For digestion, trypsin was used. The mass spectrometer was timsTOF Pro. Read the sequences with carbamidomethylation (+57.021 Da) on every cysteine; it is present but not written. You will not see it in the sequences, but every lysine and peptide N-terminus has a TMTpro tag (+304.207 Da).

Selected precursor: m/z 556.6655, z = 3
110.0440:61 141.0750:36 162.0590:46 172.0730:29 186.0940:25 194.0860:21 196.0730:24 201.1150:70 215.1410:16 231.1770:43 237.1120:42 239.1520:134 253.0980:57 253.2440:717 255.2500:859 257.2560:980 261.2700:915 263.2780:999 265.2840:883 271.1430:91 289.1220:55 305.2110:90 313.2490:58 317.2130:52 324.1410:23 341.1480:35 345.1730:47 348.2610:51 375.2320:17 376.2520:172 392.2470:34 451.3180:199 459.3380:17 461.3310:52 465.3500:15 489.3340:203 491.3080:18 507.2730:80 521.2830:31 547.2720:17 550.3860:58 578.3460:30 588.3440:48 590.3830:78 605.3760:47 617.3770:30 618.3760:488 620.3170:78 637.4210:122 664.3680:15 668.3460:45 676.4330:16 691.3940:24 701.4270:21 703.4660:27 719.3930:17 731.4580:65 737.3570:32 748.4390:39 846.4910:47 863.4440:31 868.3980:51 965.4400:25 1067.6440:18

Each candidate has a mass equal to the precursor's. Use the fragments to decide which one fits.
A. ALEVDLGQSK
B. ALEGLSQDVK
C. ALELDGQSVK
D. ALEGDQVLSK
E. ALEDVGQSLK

Pick C, ALELDGQSVK. b and y ions with a match: 4 for A, 5 for B, 8 for C, 4 for D and 4 for E.

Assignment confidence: confident, 99%
Fragment annotation: 451.3180 y1, 550.3860 y2, 637.4210 y3, 376.2520 b1, 489.3340 b2, 618.3760 b3, 731.4580 b4, 846.4910 b5, 590.3830 a3, 703.4660 a4, 305.2110 whole tag